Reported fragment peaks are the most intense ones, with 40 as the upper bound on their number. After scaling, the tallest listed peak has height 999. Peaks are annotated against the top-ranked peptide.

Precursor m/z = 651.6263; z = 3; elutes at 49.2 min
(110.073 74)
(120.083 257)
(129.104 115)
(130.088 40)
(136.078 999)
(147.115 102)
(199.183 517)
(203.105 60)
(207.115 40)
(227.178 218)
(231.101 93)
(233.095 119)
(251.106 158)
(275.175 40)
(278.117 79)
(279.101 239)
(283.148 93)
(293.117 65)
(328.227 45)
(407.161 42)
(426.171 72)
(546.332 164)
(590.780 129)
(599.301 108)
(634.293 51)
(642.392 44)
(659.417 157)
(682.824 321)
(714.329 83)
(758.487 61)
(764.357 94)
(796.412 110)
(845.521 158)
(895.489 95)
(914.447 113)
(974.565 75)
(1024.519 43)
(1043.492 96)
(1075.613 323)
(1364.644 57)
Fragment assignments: 136.08 (Imm-Y), 682.82 (y11++), 120.08 (Imm-F), 279.10 (b2+), 251.11 (a2+), 590.78 (y9++), 914.45 (y7+), 599.30 (y4+), 1043.49 (y8+), 764.36 (y12++), 714.33 (y5+), 278.12 (internal YN), 110.07 (Imm-H), 426.17 (b3+), 1364.64 (y11+), 634.29 (y10++)
Suggested sequence: YDFYPSHESIDFYNR, probability 99%
Calculated mass: 1951.8377 Da
Error: +9.9 ppm
Backbone bonds with an ion: 9 of 14
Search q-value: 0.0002
Neutral mass: 1951.857 Da
Residues the ladder does not order: Y1-D2, S9-I10, F12-R15
Looks chimeric with: LITESVIGTIQK/2 at m/z 651.40, with 147.12 (y1+), 227.18 (b2+), 275.18 (y2+), 328.23 (b3+), 546.33 (y5+), 659.42 (y6+), 758.49 (y7+), 845.52 (y8+), 974.57 (y9+), 1075.61 (y10+)

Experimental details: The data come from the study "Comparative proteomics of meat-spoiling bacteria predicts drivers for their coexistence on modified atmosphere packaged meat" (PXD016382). Recorded for this sample: material: bacterial cells; medium: meat simulation medium; time: exponential growth phase. The protease here was trypsin. Which instrument and fragmentation? Q Exactive HF-X and HCD.